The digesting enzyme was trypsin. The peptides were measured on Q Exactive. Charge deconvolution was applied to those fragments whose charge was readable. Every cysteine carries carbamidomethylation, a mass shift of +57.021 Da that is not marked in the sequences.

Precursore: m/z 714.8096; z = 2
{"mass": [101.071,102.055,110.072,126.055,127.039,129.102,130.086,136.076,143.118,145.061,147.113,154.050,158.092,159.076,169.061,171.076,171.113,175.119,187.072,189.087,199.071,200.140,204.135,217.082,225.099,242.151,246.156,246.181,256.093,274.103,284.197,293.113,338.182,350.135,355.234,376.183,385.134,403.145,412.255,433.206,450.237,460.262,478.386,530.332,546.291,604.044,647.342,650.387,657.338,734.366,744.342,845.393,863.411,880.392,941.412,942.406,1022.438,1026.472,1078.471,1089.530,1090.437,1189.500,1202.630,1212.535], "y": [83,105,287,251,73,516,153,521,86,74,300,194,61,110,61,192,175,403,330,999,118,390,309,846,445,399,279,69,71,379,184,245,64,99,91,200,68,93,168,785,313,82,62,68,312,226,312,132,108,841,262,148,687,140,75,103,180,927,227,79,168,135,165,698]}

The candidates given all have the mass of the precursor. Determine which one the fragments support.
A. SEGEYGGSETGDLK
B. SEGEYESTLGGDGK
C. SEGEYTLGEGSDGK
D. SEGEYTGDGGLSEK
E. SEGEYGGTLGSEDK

B, sequence SEGEYESTLGGDGK. Totals of matched b and y ions: 7 for A, 13 for B, 8 for C, 7 for D and 7 for E.

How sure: 0.99
Marked peaks: 147.113 y1; 204.135 y2; 376.183 y4; 433.206 y5; 546.291 y6; 647.342 y7; 734.366 y8; 863.411 y9; 1026.472 y10; 1212.535 y12; 217.082 b2; 274.103 b3; 403.145 b4; 129.102 y1-18; 130.086 y1-17; 845.393 y9-18; 199.071 b2-18; 256.093 b3-18; 385.134 b4-18; 189.087 a2; 143.118 int. LG-28; 159.076 int. EG-28; 169.061 int. EG-18; 171.113 int. LG; 187.072 int. EG; 293.113 int. EY; 350.135 int. GEY; 102.055 imm E; 136.076 imm Y